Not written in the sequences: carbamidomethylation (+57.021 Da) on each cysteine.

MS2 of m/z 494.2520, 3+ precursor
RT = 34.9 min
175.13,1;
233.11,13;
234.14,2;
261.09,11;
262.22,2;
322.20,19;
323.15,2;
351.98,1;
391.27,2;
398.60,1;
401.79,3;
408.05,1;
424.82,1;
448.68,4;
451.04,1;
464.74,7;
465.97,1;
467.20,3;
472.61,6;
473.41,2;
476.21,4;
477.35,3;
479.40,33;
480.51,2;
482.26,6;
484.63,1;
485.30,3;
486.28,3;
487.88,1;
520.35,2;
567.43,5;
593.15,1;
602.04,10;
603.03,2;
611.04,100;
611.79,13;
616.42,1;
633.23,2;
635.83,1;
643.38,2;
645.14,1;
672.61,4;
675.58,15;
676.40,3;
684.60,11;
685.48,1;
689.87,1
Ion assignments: y5 (633.23), y7^2 (467.20), y9^2 (567.43), y10^2 (611.04), y11^2 (684.60), b2 (261.09), y10-H2O^2 (602.04), y11-H2O^2 (675.58), a2 (233.11)
Top hit: LFSSLHYLESER (prob. 0.99)
Precursor mass error: -1.1 ppm
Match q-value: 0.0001
Observed mass: 1479.734 Da
Order taken from the database: S4-L5, H6-Y7, L8-R12

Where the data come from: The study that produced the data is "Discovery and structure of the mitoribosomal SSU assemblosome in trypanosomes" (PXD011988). Species of origin: Trypanosoma brucei brucei TREU927. The digest was prepared with trypsin. The spectra were recorded on LTQ Orbitrap Elite. Fragment tolerance: 0.5 m/z.